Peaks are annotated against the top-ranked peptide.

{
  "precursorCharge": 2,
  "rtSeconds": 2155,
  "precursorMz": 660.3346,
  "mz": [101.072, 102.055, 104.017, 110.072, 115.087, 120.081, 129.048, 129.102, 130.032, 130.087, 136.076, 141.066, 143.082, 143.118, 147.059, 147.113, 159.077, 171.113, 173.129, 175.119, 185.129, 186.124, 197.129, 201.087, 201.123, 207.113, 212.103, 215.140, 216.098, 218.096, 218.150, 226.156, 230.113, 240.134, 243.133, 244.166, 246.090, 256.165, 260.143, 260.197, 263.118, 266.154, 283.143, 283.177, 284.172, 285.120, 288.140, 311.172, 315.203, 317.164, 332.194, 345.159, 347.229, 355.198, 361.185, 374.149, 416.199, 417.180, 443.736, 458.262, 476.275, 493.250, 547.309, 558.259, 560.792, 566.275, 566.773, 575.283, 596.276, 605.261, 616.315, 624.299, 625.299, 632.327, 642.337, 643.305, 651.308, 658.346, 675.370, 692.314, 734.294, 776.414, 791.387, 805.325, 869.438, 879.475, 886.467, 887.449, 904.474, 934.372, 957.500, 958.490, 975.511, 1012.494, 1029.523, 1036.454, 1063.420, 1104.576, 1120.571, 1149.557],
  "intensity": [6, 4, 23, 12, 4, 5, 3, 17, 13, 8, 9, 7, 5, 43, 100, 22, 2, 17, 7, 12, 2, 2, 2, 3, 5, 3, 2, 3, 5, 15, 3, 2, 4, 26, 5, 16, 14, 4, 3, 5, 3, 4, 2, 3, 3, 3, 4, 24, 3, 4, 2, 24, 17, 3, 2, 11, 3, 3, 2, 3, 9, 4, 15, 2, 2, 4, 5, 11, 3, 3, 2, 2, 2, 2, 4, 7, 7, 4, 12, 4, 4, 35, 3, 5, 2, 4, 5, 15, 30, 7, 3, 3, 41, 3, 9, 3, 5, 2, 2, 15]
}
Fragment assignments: 147.113 [y1+ +K], 260.197 [y2+ +L], 347.229 [y3+ +S], 476.275 [y4+ +E], 547.309 [y5+ +A], 675.370 [y6+ +Q], 776.414 [y7+ +T], 904.474 [y8+ +Q], 975.511 [y9+ +A], 1149.557 [y10+ +C[+71.0371]], 575.283 [y10++], 171.113 [b2+ +GL], 345.159 [b3+ +C[+71.0371]], 416.199 [b4+ +A], 129.102 [y1-H2O+], 130.087 [y1-NH3+], 458.262 [y4-H2O+], 658.346 [y6-NH3+], 886.467 [y8-H2O+], 887.449 [y8-NH3+], 443.736 [y8-H2O++], 957.500 [y9-H2O+], 958.490 [y9-NH3+], 566.275 [y10-H2O++], 566.773 [y10-NH3++], 143.118 [a2+], 317.164 [a3+], 173.129 [internal-SL-CO], 201.087 [internal-AE], 201.123 [internal-SL], 212.103 [internal-QT-H2O], 218.096 [internal-C[+71.0371]A-CO], 230.113 [internal-QT], 246.090 [internal-C[+71.0371]A], 260.143 [internal-LC[+71.0371]-CO], 288.140 [internal-LC[+71.0371]], 374.149 [internal-C[+71.0371]AQ], 101.072 [imm Q], 102.055 [imm E]
Proposed sequence: GLC[+71.0371]AQTQAESLK 0.90
Calculated monoisotopic mass: 1318.6551 Da
Precursor error: -0.3 ppm
Share of listed intensity explained: 52%
Cleavages seen: 10 of 11
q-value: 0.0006
Protein's organism: Ectocarpus siliculosus

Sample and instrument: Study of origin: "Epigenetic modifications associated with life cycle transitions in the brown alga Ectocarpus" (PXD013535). The sample under study is from Ectocarpus siliculosus. Recorded for this sample: strain: Ec32; material: histones from isolated nuclei; extract: acid-extracted histones, SDS-PAGE gel band, protease digest. The peptides result from digestion with trypsin. The instrument was Q Exactive HF-X, and the fragmentation method was HCD.